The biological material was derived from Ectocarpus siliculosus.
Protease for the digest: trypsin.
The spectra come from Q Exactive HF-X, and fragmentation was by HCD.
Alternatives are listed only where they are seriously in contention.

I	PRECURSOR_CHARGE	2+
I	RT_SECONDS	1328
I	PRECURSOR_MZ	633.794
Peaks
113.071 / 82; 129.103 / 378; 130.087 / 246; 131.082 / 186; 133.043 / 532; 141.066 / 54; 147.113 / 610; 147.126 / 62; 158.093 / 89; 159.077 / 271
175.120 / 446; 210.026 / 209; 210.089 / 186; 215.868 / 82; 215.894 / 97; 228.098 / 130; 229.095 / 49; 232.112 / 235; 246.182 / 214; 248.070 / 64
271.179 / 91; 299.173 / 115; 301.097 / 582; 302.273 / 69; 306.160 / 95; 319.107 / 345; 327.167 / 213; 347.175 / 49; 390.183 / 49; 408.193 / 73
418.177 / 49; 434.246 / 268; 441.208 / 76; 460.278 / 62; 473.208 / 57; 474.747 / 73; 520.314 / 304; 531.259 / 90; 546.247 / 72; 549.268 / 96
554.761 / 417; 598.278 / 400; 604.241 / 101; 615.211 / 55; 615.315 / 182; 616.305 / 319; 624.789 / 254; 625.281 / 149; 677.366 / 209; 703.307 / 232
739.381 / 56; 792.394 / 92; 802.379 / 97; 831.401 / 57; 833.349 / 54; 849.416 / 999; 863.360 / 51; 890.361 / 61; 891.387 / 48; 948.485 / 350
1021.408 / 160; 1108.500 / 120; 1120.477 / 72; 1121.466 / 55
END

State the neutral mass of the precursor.
1265.573 Da, i.e. (m/z − 1.00728) × 2.

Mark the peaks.
147.113 -> y1; 246.182 -> y2; 434.246 -> y4; 549.268 -> y5; 677.366 -> y6; 792.394 -> y7; 849.416 -> y8; 948.485 -> y9; 474.747 -> y9++; 554.761 -> y10++; 598.278 -> y11++; 159.077 -> b2; 319.107 -> b3; 418.177 -> b4; 833.349 -> b8; 1021.408 -> b10; 1120.477 -> b11; 129.103 -> y1-H2O; 130.087 -> y1-NH3; 531.259 -> y5-H2O; 831.401 -> y8-H2O; 546.247 -> y10-NH3++; 141.066 -> b2-H2O; 301.097 -> b3-H2O; 131.082 -> a2; 390.183 -> a4; 624.789 -> prec-H2O++; 625.281 -> prec-NH3++; 248.070 -> int(SC[+57.0215]); 133.043 -> imm. C(cam)

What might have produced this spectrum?
ASC[+57.0215]VGDKDGMVK
How sure: 0.99